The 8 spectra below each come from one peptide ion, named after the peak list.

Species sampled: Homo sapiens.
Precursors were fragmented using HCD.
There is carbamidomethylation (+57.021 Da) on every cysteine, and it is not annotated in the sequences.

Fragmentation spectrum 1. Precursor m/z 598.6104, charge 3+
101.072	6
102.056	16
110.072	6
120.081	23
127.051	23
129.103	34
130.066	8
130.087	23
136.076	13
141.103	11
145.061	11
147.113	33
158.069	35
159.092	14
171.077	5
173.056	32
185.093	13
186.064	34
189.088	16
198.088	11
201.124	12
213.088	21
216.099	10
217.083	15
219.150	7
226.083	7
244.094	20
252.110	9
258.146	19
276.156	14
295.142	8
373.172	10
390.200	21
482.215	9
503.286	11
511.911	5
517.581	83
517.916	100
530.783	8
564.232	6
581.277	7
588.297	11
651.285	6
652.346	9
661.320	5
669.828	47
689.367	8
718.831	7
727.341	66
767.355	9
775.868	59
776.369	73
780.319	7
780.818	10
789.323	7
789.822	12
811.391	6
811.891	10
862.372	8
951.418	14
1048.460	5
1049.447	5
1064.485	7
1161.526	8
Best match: GDAPDYDRSQWLNEK (prob. 0.99)
Modifications: none; Formula: C77H112N22O28; Precursor mass error: +4.3 ppm
Ions assigned: 101.072 [immonium Q]; 102.056 [immonium E]; 129.103 [y1-H2O+]; 130.087 [y1-NH3+]; 136.076 [immonium Y]; 145.061 [a2+]; 147.113 [y1+]; 159.092 [immonium W]; 173.056 [b2+]; 185.093 [internal PD-CO]; 213.088 [internal PD]; 216.099 [a3+]; 226.083 [b3-H2O+]; 244.094 [b3+]; 258.146 [y2-H2O+]; 276.156 [y2+]; 373.172 [y3-NH3+]; 390.200 [y3+]; 503.286 [y4+]; 517.581 [y12+++]; 517.916 [y12+++ 13C]; 530.783 [y8++]; 588.297 [y9++]; 661.320 [y10-NH3++]; 669.828 [y10++]; 689.367 [y5+]; 718.831 [y11-NH3++]; 727.341 [y11++]; 767.355 [y12-NH3++]; 775.868 [y12++]; 776.369 [y12++ 13C]; 811.391 [y13++]; 811.891 [y13++ 13C]

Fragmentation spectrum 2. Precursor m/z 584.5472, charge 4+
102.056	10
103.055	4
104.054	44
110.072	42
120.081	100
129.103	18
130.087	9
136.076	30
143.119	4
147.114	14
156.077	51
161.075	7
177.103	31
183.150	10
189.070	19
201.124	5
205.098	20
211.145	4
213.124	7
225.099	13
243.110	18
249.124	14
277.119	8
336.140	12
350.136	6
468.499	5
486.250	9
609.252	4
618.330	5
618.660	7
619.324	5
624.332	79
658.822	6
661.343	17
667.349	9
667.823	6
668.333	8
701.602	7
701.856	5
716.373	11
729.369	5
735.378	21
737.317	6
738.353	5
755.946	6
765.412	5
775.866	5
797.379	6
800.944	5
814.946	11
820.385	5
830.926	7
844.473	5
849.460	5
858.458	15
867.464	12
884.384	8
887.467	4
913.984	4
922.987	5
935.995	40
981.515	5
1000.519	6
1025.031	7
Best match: MGFEPLAYRGLETGSREVVSH (prob. 0.90)
Modifications: none; Formula: C102H159N29O32S; Precursor mass error: +7.3 ppm; Source protein: 4-hydroxyphenylpyruvate dioxygenase (HPD, P32754); Position in protein: 40-60
Ions assigned: 102.056 [immonium E]; 104.054 [immonium M]; 110.072 [immonium H]; 120.081 [immonium F]; 136.076 [immonium Y]; 156.077 [y1+]; 161.075 [a2+]; 177.103 [internal GF-CO]; 183.150 [internal PL-CO]; 189.070 [b2+]; 205.098 [internal GF]; 211.145 [internal PL]; 225.099 [y2-H2O+]; 243.110 [y2+]; 249.124 [internal FE-CO]; 277.119 [internal FE]; 336.140 [b3+]; 486.250 [y9++]; 624.332 [y17+++]; 667.349 [y18+++]; 716.373 [y19+++]; 735.378 [y20+++]; 830.926 [y15++]; 887.467 [y16++]; 935.995 [y17++]; 1000.519 [y18++]

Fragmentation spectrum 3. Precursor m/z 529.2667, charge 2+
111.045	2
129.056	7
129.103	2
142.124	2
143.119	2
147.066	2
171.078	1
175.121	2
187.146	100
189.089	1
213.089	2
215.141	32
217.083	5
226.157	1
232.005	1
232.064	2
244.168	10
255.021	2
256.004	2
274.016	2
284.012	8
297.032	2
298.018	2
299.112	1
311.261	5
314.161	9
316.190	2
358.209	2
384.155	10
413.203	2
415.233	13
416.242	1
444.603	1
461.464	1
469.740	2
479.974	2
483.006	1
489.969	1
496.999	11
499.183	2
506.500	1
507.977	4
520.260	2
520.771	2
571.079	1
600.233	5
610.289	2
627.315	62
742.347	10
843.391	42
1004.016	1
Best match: TLTDPDGNPK (prob. 0.99)
Modifications: none; Formula: C44H72N12O18; Precursor mass error: +9.5 ppm; Source protein: SEC14-like protein 3 (SEC14L3, Q9UDX4); Position in protein: 244-253
Ions assigned: 129.103 [y1-H2O+]; 187.146 [a2+]; 189.089 [internal TD-CO]; 213.089 [internal DP]; 215.141 [b2+]; 217.083 [internal TD]; 226.157 [y2-H2O+]; 244.168 [y2+]; 314.161 [y6++]; 316.190 [b3+]; 358.209 [y3+]; 384.155 [internal PDGN]; 413.203 [b4-H2O+]; 415.233 [y4+]; 469.740 [y9-H2O++]; 520.260 [p-H2O++]; 610.289 [y6-NH3+]; 627.315 [y6+]; 742.347 [y7+]; 843.391 [y8+]

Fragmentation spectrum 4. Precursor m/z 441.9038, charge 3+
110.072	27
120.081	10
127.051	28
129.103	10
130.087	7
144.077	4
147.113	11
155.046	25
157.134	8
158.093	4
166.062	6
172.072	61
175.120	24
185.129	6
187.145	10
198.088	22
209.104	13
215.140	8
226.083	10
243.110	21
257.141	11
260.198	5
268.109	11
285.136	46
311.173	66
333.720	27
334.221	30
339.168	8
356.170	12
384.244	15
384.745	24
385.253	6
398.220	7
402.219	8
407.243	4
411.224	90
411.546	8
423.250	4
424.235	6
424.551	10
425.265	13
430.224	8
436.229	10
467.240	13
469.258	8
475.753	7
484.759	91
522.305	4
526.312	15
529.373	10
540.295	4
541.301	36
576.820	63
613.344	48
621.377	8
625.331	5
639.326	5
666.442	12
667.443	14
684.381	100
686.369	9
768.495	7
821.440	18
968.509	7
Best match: GNALFHASTLHR (prob. 0.99)
Modifications: none; Formula: C58H90N20O16; Precursor mass error: +3.9 ppm; Source protein: Eukaryotic translation initiation factor 3 subunit A (EIF3A, Q14152); Position in protein: 287-298
Ions assigned: 110.072 [immonium H]; 120.081 [immonium F]; 144.077 [a2+]; 155.046 [b2-NH3+]; 157.134 [internal AL-CO]; 158.093 [y1-NH3+]; 172.072 [b2+]; 175.120 [y1+]; 185.129 [internal AL]; 187.145 [internal TL-CO]; 209.104 [internal HA]; 215.140 [internal TL]; 226.083 [b3-NH3+]; 243.110 [b3+]; 257.141 [internal FH-CO]; 285.136 [internal FH]; 339.168 [b4-NH3+]; 398.220 [internal LFH]; 402.219 [y7-H2O++]; 411.224 [y7++]; 425.265 [y3+]; 436.229 [p-NH3+++]; 469.258 [internal ALFH]; 475.753 [y8-H2O++]; 484.759 [y8++]; 526.312 [y4+]; 541.301 [y9++]; 576.820 [y10++]; 613.344 [y5+]; 625.331 [y11-NH3++]; 684.381 [y6+]; 821.440 [y7+]; 968.509 [y8+]

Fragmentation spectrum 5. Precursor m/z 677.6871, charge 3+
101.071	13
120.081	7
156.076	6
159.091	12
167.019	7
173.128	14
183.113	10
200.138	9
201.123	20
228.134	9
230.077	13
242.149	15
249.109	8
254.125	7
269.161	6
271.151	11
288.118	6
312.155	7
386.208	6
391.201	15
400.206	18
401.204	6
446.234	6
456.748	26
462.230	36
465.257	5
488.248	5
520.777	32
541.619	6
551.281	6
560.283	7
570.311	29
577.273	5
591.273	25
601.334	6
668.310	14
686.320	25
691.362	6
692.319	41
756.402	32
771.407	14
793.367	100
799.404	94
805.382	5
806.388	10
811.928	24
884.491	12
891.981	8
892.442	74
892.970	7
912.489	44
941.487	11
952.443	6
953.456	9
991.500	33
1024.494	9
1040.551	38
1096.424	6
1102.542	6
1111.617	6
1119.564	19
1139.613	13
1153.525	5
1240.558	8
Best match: NRPSSGSLIQVVTTEGRTE (prob. 0.99)
Modifications: none; Formula: C83H143N27O32; Precursor mass error: +0.1 ppm; Source protein: Dihydropteridine reductase (QDPR, P09417); Position in protein: 220-238
Ions assigned: 101.071 [immonium Q]; 173.128 [internal SL-CO]; 183.113 [internal SL-H2O]; 200.138 [internal QV-CO]; 201.123 [internal SL]; 228.134 [internal QV]; 242.149 [internal IQ]; 249.109 [y2+]; 254.125 [b2-NH3+]; 271.151 [b2+]; 288.118 [internal TEG]; 391.201 [b8-H2O++]; 400.206 [b8++]; 456.748 [b9++]; 462.230 [y4+]; 520.777 [b10++]; 551.281 [y10-H2O++]; 560.283 [y10++]; 570.311 [b11++]; 591.273 [y5+]; 668.310 [b7-H2O+]; 686.320 [b7+]; 692.319 [y6+]; 771.407 [a8+]; 793.367 [y7+]; 799.404 [b8+]; 884.491 [a9+]; 891.981 [b17++]; 892.442 [y8+]; 912.489 [b9+]; 991.500 [y9+]; 1040.551 [b10+]; 1102.542 [y10-NH3+]; 1111.617 [a11+]; 1119.564 [y10+]; 1139.613 [b11+]

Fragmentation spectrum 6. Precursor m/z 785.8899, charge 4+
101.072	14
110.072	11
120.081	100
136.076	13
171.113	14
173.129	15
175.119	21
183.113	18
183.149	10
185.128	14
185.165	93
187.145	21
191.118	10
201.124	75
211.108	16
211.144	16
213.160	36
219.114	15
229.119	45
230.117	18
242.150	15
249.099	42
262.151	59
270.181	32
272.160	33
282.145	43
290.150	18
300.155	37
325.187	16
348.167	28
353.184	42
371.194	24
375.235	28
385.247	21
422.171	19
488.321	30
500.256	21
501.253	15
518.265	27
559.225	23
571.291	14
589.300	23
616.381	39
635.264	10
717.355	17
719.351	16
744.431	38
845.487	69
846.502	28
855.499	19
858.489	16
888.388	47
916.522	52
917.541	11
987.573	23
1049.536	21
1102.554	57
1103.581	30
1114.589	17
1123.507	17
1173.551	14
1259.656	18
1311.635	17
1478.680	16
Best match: [Acetyl]-ELAQYREVAAFAQFGSDLDAATQQLLSR (prob. 0.90)
Modifications: acetylation on the N-terminus; Formula: C138H214N38O46; Precursor mass error: -8.6 ppm; Source protein: ATP synthase F(1) complex subunit alpha, mitochondrial (ATP5F1A, P25705); Position in protein: 436-463
Ions assigned: 101.072 [immonium Q]; 120.081 [immonium F]; 136.076 [immonium Y]; 175.119 [y1+]; 242.150 [internal VAA]; 262.151 [y2+]; 282.145 [internal EVA-H2O]; 290.150 [internal AAF]; 300.155 [internal EVA]; 371.194 [internal EVAA]; 375.235 [y3+]; 488.321 [y4+]; 616.381 [y5+]; 744.431 [y6+]; 845.487 [y7+]; 916.522 [y8+]; 1102.554 [b9+]

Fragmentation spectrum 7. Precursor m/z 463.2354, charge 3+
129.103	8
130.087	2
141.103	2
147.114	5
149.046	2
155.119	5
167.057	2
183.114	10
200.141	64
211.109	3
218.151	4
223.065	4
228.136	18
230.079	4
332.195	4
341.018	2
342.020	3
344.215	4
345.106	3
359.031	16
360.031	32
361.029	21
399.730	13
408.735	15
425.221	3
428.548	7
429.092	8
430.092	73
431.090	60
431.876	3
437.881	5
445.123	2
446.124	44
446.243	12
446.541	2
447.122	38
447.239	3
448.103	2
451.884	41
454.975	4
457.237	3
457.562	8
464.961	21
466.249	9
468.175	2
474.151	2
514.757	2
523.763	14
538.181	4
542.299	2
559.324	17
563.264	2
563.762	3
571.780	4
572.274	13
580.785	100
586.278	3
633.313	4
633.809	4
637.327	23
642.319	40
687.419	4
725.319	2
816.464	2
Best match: NLNDDEKLNNAK (prob. 0.99)
Modifications: none; Formula: C56H94N18O23; Precursor mass error: +7.5 ppm; Source protein: Plastin-2 (LCP1, P13796); Position in protein: 573-584
Ions assigned: 129.103 [y1-H2O+]; 130.087 [y1-NH3+]; 147.114 [y1+]; 200.141 [a2+]; 211.109 [b2-NH3+]; 218.151 [y2+]; 228.136 [b2+]; 230.079 [internal ND]; 332.195 [y3+]; 344.215 [y6++]; 345.106 [internal NDD]; 399.730 [y7-H2O++]; 408.735 [y7++]; 425.221 [y11+++]; 446.243 [y4+]; 457.562 [p-NH3+++]; 466.249 [y8++]; 474.151 [internal NDDE]; 514.757 [y9-H2O++]; 523.763 [y9++]; 542.299 [y5-NH3+]; 559.324 [y5+]; 571.780 [y10-H2O++]; 572.274 [y10-NH3++]; 580.785 [y10++]; 637.327 [y11++]; 687.419 [y6+]; 816.464 [y7+]

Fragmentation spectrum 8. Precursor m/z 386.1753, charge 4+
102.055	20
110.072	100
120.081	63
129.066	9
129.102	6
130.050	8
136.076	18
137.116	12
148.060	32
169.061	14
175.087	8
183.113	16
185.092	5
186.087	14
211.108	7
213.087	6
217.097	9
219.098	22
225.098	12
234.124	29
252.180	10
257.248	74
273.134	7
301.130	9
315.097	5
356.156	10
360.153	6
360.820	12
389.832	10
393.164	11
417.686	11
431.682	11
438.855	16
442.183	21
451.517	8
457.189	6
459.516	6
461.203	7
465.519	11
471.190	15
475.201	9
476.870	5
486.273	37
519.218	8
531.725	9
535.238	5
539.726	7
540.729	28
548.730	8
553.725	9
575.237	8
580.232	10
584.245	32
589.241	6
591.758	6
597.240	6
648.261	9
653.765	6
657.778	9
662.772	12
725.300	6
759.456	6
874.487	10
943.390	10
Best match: LNFSHGTHEYHAE (prob. 0.99)
Modifications: none; Formula: C68H92N20O22; Precursor mass error: +1.7 ppm; Source protein: Pyruvate kinase PKM (PKM, P14618); Position in protein: 74-86
Ions assigned: 102.055 [immonium E]; 110.072 [immonium H]; 120.081 [immonium F]; 130.050 [y1-H2O+]; 136.076 [immonium Y]; 148.060 [y1+]; 211.108 [b2-NH3+]; 219.098 [y2+]; 225.098 [internal SH]; 273.134 [internal YH-CO]; 301.130 [internal YH]; 356.156 [y3+]; 360.820 [y9+++]; 389.832 [y10+++]; 393.164 [y6++]; 438.855 [y11+++]; 476.870 [y12+++]; 519.218 [y4+]; 531.725 [y9-H2O++]; 540.729 [y9++]; 575.237 [y10-H2O++]; 584.245 [y10++]; 648.261 [y5+]; 657.778 [y11++]; 943.390 [y8+]